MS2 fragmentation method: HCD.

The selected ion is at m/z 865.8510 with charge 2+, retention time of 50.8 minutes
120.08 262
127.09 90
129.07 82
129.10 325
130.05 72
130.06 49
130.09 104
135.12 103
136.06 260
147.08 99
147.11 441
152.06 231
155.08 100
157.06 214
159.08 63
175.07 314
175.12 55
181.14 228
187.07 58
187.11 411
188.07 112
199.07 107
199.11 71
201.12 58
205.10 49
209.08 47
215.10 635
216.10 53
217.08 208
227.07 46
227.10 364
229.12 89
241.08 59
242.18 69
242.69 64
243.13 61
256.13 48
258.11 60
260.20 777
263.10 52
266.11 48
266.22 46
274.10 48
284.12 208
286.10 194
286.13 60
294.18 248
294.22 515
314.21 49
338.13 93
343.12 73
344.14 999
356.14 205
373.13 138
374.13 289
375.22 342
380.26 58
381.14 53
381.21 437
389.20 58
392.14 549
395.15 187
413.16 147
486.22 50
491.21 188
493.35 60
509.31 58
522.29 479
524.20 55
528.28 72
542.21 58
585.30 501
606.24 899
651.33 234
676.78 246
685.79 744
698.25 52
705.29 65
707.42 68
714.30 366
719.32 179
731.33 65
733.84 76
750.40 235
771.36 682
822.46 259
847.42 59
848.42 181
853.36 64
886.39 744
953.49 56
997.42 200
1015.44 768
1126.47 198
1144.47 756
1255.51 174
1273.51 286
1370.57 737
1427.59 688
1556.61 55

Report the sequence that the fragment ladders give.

Charge 2+ and m/z 865.8510 put the neutral mass of the precursor at 1729.687 Da.

Here is the y series, read from the C-terminus and starting from water plus a proton (19.018):
y1 147.11: +128.09 = K
y2 294.18: +147.07 = F
y3 381.21: +87.03 = S
y4 528.28: +147.07 = F
y5 585.30: +57.02 = G
y ion 771.36: +186.06 = a gap that may be W, or A + D, or E + G (this step gives no order)
y ion 886.39: +115.03 = D
y ion 1015.44: +129.05 = E
y ion 1144.47: +129.03 = E
y ion 1273.51: +129.04 = E
y ion 1370.57: +97.06 = P
y ion 1427.59: +57.02 = G
y ion 1556.61: +129.02 = E
The whole peptide (MH+) lies 174.08 above the last y ion, matching an open gap

Sequence with mass gaps: <gap 174.08>EGPEEED<gap 186.06>GFSFK.

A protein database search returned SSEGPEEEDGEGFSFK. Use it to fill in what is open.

174.08: SS, 174.064 by calculation
186.06: GE, 186.064 by calculation
Peptide mass: 1729.696 Da (calculated).

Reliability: confident
Fragment assignments: 147.11 -> y1, 294.18 -> y2, 381.21 -> y3, 528.28 -> y4, 585.30 -> y5, 771.36 -> y7, 886.39 -> y8, 1015.44 -> y9, 1144.47 -> y10, 1273.51 -> y11, 1370.57 -> y12, 685.79 -> y12²⁺, 1427.59 -> y13, 714.30 -> y13²⁺, 1556.61 -> y14, 175.07 -> b2, 129.10 -> y1-H2O, 130.09 -> y1-NH3, 997.42 -> y9-H2O, 1126.47 -> y10-H2O, 1255.51 -> y11-H2O, 676.78 -> y12-H2O²⁺, 705.29 -> y13-H2O²⁺, 157.06 -> b2-H2O, 286.10 -> b3-H2O, 343.12 -> b4-H2O, 698.25 -> b7-H2O, 147.08 -> a2, 127.09 -> GP-CO internal, 155.08 -> GP internal, 159.08 -> EG-CO internal, 187.07 -> EG internal, 199.07 -> SE-H2O internal, 199.11 -> PE-CO internal, 205.10 -> GF internal, 217.08 -> SE internal, 227.10 -> PE internal, 266.11 -> EGP-H2O internal, 274.10 -> SEG internal, 284.12 -> EGP internal, 338.13 -> PEE-H2O internal, 356.14 -> PEE internal, 413.16 -> EGPE internal, 120.08 -> Imm-F